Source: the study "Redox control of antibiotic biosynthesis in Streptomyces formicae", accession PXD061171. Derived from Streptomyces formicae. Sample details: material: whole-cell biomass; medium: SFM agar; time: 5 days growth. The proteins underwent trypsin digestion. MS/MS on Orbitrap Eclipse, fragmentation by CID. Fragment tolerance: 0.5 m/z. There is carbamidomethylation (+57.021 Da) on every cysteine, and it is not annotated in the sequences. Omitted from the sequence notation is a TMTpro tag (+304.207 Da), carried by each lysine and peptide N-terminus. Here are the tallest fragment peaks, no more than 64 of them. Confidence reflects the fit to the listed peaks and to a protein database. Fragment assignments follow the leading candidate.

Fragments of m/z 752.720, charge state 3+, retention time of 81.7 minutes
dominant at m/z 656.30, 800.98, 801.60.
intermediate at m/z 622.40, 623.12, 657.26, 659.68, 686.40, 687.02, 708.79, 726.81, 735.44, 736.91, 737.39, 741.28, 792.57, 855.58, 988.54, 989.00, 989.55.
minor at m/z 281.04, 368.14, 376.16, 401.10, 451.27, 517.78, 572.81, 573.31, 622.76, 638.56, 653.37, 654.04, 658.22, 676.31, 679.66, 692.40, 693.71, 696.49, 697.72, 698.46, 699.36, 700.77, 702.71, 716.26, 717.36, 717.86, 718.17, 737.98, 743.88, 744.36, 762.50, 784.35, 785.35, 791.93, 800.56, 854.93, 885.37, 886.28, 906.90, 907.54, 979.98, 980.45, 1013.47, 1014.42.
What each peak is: 656.30 is y5, 784.35 is y6 +Q, 885.37 is y7 +T, 1013.47 is y8 +Q, 622.40 is b8 2+, 686.40 is b9 2+ +Q, 736.91 is b10 2+ +T, 800.98 is b11 2+ +Q, 989.00 is b14 2+ +PDY, 657.26 is y5 isotope, 785.35 is y6 isotope
Proposed sequence: VRLDELNVQTQPDYFD
Match probability: 90%
Mods: only the fixed ones | Theoretical neutral mass: 2255.1395 Da | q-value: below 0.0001 | Organism: Streptomyces formicae